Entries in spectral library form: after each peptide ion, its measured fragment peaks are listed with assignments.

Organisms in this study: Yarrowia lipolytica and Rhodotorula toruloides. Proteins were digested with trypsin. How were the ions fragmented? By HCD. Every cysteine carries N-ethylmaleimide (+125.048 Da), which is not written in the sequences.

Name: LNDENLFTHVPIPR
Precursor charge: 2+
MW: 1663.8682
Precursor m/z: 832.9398
MZ                  relative abundance  assignment
482.311             999                 y4
966.556             527                 y8
819.486             421                 y7
823.917             355
1183.581            329                 b10
827.116             312
1001.547            293
718.439             269                 y6
581.380             230                 y5
272.173             224                 y2
1322.637            202
923.450             199
1079.640            190                 y9
776.404             187                 y13^2
178.316             178
110.071             176                 immonium H
1084.514            174                 b9
719.383             172                 y12^2
1193.677            157                 y10
710.292             150
1000.548            150
826.787             130
922.450             121
1257.688            115
661.867             114                 y11^2
1437.739            114                 y12
1251.594            106
586.252             105                 b5
725.355             101
810.365             97
1102.586            95
1393.713            95                  b12
1435.690            94
781.878             92
809.361             88
1022.515            73
212.103             72
569.213             71
255.145             70                  y2-NH3
1136.553            70
1321.631            68
175.119             65                  y1
1104.626            64
183.112             64
652.861             63                  y11-H2O^2
1056.507            62
343.161             60                  b3
308.163             59
230.115             59
1299.568            59
1256.708            57
1066.510            57                  b9-H2O
654.309             56
1229.709            56
239.114             55                  internal TH
1021.525            55
485.246             53
1012.499            52
228.134             51                  b2
631.918             50
597.340             50                  y10^2
162.350             45
245.077             44                  internal DE
185.091             43
END
Chance of being right: 0.99